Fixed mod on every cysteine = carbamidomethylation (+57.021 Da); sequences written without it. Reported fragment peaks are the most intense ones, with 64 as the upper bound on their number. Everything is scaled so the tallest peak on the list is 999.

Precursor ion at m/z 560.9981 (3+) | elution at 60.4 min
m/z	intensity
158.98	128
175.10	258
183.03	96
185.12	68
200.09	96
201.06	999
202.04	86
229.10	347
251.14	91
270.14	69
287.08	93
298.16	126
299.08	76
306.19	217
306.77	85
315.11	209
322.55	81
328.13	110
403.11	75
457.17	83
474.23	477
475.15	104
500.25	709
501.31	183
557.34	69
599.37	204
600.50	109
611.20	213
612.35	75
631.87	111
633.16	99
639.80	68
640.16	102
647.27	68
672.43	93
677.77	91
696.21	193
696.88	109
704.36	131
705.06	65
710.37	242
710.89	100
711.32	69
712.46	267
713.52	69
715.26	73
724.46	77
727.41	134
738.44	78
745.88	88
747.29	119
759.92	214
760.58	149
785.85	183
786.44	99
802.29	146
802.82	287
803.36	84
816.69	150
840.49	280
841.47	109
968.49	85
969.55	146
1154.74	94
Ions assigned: 175.10 (y(1)), 403.11 (y(3)), 500.25 (y(4)), 599.37 (y(5)), 712.46 (y(6)), 840.49 (y(7)), 968.49 (y(8)), 1154.74 (y(9)), 727.41 (y(12) 2+), 229.10 (b(2)), 328.13 (b(3)), 969.55 (b(8)), 640.16 (b(11) 2+), 287.08 (y(2)-NH3), 201.06 (a(2)), 158.98 (Imm-W), 501.31 (y(4) 13C), 713.52 (y(6) 13C)
Best hit: DLVAQWKKLVPVER
Certainty: 0.99
Lower-ranked matches: -
Calculated mass: 1679.9723 Da; Mass error: +0.1 ppm; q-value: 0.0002; Species: Homo sapiens; Precursor neutral mass: 1679.972 Da; Stretches of unproven order: D1-L2, A4-Q5, V12-E13

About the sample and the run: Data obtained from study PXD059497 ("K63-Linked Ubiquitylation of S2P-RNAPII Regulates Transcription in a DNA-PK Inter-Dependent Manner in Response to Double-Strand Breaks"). The sample comes from Homo sapiens. Digestion was done with trypsin. MS/MS on Orbitrap Fusion Lumos, fragmentation by HCD. Fragment tolerance: 0.5 m/z.